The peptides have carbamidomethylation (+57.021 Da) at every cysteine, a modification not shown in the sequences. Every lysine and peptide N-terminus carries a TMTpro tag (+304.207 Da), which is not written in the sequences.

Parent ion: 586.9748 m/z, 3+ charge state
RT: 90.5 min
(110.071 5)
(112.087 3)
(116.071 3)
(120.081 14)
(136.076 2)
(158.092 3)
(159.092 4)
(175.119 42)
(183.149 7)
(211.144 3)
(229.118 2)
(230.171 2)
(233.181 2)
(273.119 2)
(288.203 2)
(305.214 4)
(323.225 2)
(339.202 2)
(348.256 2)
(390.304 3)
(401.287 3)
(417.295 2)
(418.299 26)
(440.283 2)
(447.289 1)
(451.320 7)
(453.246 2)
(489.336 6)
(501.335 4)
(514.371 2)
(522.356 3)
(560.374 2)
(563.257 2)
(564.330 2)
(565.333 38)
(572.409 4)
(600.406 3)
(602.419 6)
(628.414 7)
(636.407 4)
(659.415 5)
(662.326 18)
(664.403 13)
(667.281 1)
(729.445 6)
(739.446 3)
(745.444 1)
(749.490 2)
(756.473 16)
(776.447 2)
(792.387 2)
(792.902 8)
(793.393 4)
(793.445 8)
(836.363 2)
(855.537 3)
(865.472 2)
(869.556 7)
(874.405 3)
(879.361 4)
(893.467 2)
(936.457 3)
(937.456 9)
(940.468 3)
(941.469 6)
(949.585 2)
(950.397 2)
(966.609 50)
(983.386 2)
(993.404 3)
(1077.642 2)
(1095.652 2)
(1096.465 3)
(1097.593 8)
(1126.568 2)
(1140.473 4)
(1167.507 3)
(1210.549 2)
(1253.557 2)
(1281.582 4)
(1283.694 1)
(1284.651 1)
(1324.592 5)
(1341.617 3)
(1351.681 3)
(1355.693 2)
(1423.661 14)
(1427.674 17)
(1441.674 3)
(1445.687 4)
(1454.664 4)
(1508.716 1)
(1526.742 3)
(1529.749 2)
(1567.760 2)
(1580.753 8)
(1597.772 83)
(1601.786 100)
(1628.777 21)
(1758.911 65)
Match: LALFNPDVSWDR + a sodium ion in place of a proton (+21.982 Da) (site open) [0.90]
Precursor neutral mass: 1757.903 Da
Peak labels:
m/z 1758.911: precursor+
m/z 175.119: y(1)+
m/z 418.299: b(1)+
m/z 662.326: y(5)+
m/z 120.081: imm. F
m/z 1097.593: b(7)+
m/z 489.336: b(2)+
m/z 602.419: b(3)+
m/z 1324.592: y(11)-NH3+
m/z 305.214: cleaved tag
m/z 159.092: imm. W
m/z 1140.473: y(9)-NH3+
m/z 879.361: y(7)-NH3+
m/z 112.087: imm. R-NH3
m/z 993.404: y(8)-NH3+
m/z 158.092: y(1)-NH3+
m/z 1341.617: y(11)+
m/z 390.304: a(1)+
m/z 1253.557: y(10)-NH3+
m/z 273.119: y(2)-NH3+
m/z 1567.760: b(11)-NH3+
m/z 563.257: y(4)+
m/z 749.490: b(4)+
m/z 1283.694: b(9)+

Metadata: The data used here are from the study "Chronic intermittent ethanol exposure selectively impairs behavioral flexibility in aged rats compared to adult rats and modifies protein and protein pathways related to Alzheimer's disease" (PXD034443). In terms of species, the sample is from Rattus norvegicus. The sample: material: hippocampus; time: aged (70 weeks old at start); tmt mix: ethanol gavage and water gavage rats; fraction: 14. Peptides were produced with trypsin as the protease. Instrument = Q Exactive HF.